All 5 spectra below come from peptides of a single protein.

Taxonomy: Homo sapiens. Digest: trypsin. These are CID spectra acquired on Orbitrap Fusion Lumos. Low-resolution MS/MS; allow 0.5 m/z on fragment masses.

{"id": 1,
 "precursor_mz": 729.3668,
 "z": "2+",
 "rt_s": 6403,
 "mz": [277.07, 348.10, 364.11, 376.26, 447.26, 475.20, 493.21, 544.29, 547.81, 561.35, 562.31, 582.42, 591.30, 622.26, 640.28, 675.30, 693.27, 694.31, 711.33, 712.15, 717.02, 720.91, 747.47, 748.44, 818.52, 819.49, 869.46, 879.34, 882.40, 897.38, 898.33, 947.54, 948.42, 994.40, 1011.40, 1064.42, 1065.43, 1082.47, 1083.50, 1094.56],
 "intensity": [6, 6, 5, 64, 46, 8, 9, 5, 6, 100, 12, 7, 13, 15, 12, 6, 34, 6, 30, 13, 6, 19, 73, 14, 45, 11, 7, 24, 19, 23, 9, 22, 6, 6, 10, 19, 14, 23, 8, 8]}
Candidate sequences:
- EFSFEAWNAK(+229.16), 99%
Peak annotations: 277.07 -> b2, 364.11 -> b3, 376.26 -> y1, 447.26 -> y2, 493.21 -> b4-H2O, 544.29 -> y3-NH3, 547.81 -> y7^2, 561.35 -> y3, 562.31 -> y3+i, 582.42 -> y8-H2O^2, 591.30 -> y8^2, 622.26 -> b5-H2O, 640.28 -> b5, 693.27 -> b6-H2O, 711.33 -> b6, 712.15 -> b6+i, 747.47 -> y4, 748.44 -> y4+i, 818.52 -> y5, 819.49 -> y5+i, 869.46 -> a7, 879.34 -> b7-H2O, 897.38 -> b7, 898.33 -> b7+i, 947.54 -> y6, 948.42 -> y6+i, 994.40 -> b8-NH3, 1011.40 -> b8, 1064.42 -> b9-H2O, 1082.47 -> b9, 1083.50 -> b9+i, 1094.56 -> y7

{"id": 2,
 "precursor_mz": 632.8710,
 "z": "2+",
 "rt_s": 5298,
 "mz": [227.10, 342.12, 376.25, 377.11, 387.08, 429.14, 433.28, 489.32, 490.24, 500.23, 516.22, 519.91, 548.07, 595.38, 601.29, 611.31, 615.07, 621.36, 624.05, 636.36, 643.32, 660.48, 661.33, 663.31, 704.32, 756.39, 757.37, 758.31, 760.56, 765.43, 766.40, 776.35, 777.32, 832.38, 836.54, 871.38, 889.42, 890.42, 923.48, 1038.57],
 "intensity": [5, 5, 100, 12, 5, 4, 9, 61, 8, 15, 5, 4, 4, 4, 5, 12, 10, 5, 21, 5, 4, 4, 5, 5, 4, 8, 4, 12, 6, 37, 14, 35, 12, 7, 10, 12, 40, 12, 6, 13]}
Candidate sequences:
- ILDSAEFIK(+229.16), 99%
Peak annotations: 227.10 -> b2, 342.12 -> b3, 376.25 -> y1, 377.11 -> y1+i, 429.14 -> b4, 489.32 -> y2, 490.24 -> y2+i, 500.23 -> b5, 519.91 -> y7^2, 601.29 -> a6, 611.31 -> b6-H2O, 624.05 -> precursor-H2O^2, 636.36 -> y3, 758.31 -> b7-H2O, 765.43 -> y4, 766.40 -> y4+i, 776.35 -> b7, 777.32 -> b7+i, 836.54 -> y5, 871.38 -> b8-H2O, 889.42 -> b8, 890.42 -> b8+i, 923.48 -> y6, 1038.57 -> y7

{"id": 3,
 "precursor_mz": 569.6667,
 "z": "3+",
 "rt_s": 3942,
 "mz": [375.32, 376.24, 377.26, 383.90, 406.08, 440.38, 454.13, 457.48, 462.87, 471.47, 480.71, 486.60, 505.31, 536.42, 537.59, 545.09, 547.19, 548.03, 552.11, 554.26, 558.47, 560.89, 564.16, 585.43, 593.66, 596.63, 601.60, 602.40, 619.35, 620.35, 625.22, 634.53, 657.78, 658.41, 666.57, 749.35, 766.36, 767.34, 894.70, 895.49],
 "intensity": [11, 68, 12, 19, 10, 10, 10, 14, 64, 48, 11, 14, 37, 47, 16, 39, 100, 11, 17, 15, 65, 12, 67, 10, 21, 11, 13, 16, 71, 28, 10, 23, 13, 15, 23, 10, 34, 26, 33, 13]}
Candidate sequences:
- QK(+229.16)VENLFNEK(+229.16), 99%
Peak annotations: 376.24 -> y1, 377.26 -> y1+i, 383.90 -> y4^2, 440.38 -> y5^2, 471.47 -> b6^2, 505.31 -> y2, 545.09 -> b7^2, 585.43 -> b3, 619.35 -> y3, 620.35 -> y3+i, 666.57 -> b9^2, 749.35 -> y4-NH3, 766.36 -> y4

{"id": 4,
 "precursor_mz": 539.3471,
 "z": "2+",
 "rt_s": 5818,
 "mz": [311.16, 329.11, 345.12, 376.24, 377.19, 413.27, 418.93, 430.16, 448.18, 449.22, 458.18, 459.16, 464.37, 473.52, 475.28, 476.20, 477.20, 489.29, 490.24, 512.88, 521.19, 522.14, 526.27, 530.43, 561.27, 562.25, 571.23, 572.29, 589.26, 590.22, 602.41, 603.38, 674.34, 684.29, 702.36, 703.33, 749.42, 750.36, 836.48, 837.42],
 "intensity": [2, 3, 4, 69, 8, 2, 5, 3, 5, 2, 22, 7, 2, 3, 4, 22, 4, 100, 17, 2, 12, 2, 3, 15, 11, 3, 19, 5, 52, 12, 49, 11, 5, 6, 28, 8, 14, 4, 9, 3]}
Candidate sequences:
- AGISFIIK(+229.16), 99%
Peak annotations: 311.16 -> b4-H2O, 329.11 -> b4, 376.24 -> y1, 377.19 -> y1+i, 448.18 -> a5, 458.18 -> b5-H2O, 459.16 -> b5-H2O+i, 475.28 -> y6^2, 476.20 -> b5, 477.20 -> b5+i, 489.29 -> y2, 490.24 -> y2+i, 530.43 -> precursor-H2O^2, 561.27 -> a6, 571.23 -> b6-H2O, 572.29 -> b6-H2O+i, 589.26 -> b6, 590.22 -> b6+i, 602.41 -> y3, 603.38 -> y3+i, 674.34 -> a7, 684.29 -> b7-H2O, 702.36 -> b7, 703.33 -> b7+i, 749.42 -> y4, 750.36 -> y4+i, 836.48 -> y5, 837.42 -> y5+i

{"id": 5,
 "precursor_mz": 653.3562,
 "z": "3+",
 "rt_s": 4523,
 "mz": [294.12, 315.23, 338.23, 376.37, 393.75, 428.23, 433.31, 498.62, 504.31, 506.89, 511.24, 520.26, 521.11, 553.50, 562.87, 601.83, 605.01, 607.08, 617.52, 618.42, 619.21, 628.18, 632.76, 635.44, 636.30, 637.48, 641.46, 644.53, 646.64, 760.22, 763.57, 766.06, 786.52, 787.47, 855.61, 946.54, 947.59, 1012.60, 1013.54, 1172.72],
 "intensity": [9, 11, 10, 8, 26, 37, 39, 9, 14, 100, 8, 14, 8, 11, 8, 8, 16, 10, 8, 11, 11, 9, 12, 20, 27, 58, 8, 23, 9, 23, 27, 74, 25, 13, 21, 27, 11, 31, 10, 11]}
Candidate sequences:
- ANELPQPPVPEPANAGK(+229.16), 99%
Peak annotations: 315.23 -> b3, 376.37 -> y1, 393.75 -> y6^2, 428.23 -> b4, 433.31 -> y2, 504.31 -> y3, 506.89 -> y8^2, 605.01 -> y10^2, 618.42 -> y4, 635.44 -> b12^2 or b6-H2O, 636.30 -> b6-NH3, 644.53 -> y11-H2O^2, 763.57 -> b15^2, 766.06 -> y13^2, 786.52 -> y6, 787.47 -> y6+i, 946.54 -> b9, 947.59 -> b9+i, 1012.60 -> y8, 1013.54 -> y8+i, 1172.72 -> b11

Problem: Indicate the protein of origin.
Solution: General transcription factor II-I (GTF2I, P78347).

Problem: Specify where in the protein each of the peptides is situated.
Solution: AGISFIIK (178-185), ANELPQPPVPEPANAGK (327-343), EFSFEAWNAK (720-729), QKVENLFNEK (735-744), ILDSAEFIK (929-937).

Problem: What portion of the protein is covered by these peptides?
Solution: They cover 54 of 998 residues (5%).